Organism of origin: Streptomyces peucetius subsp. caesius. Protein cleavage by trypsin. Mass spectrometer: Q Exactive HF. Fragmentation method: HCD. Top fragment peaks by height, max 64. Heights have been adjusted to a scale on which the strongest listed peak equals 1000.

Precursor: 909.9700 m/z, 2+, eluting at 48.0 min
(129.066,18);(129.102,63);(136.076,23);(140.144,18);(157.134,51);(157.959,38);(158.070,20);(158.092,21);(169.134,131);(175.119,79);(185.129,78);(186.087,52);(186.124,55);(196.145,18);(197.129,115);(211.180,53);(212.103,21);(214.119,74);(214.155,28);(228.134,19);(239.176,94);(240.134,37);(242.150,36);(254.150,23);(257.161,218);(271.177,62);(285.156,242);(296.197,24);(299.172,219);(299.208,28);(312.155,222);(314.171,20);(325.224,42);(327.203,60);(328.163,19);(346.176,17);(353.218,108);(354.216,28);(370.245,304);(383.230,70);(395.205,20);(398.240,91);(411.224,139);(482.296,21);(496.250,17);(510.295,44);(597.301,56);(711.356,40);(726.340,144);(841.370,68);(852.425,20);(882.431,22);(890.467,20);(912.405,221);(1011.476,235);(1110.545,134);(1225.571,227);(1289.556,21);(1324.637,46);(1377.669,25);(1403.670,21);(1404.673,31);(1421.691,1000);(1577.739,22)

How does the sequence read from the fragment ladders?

The 2+ precursor ion, m/z 909.9700, has neutral mass 1817.925 Da.

y series, read from the C-terminus, beginning at water plus a proton (19.018):
y1 175.119: +156.101 = R
y3 395.205: +220.086 = a gap, perhaps G + Y
y4 496.250: +101.045 = T
y5 597.301: +101.051 = T
y6 726.340: +129.039 = E
y7 841.370: +115.030 = D
y8 912.405: +71.035 = A
y9 1011.476: +99.071 = V
y10 1110.545: +99.069 = V
y11 1225.571: +115.026 = D
y12 1324.637: +99.066 = V
y13 1421.691: +97.054 = P
Going from the last y ion to the whole peptide (MH+): 397.24 = a gap, left open

Reading from the N-terminal end, the b series starts at a proton (1.007):
b2 185.129: +184.122 = a gap, perhaps A + L/I
b3 242.150: +57.021 = G
b4 299.172: +57.022 = G
b5 398.240: +99.068 = V

These steps get as far as {184.122}GGVPVDVVADETT{220.086}R, leaving the gaps open.

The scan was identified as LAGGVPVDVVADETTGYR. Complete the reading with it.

- LA: calculated 184.121, observed 184.122
- GY: calculated 220.085, observed 220.086
Its calculated mass is 1817.916 Da, and the precursor gives 1817.925.

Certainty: very strong, 99%
Ion assignments: 1421.691 y13+ | 370.245 a5+ | 285.156 internal-AGGV | 1011.476 y9+ | 1225.571 y11+ | 312.155 internal-PVD | 912.405 y8+ | 299.172 b4+ | 726.340 y6+ | 411.224 internal-VPVD | 1110.545 y10+ | 169.134 internal-VP-CO | 197.129 internal-VP | 353.218 internal-GVPV | 398.240 b5+ | 175.119 y1+ | 185.129 b2+ | 214.119 internal-GGV | 841.370 y7+ | 271.177 a4+ | 597.301 y5+ | 186.087 internal-AGG | 157.134 a2+ | 1324.637 y12+ | 510.295 internal-PVDVV | 711.356 y13++ | 242.150 b3+ | 1404.673 y13-NH3+ | 214.155 a3+ | 296.197 internal-VPV | 254.150 internal-GVP | 136.076 imm Y | 158.092 y1-NH3+ | 1403.670 y13-H2O+ | 314.171 internal-VDV | 395.205 y3+ | 129.066 internal-AG | 496.250 y4+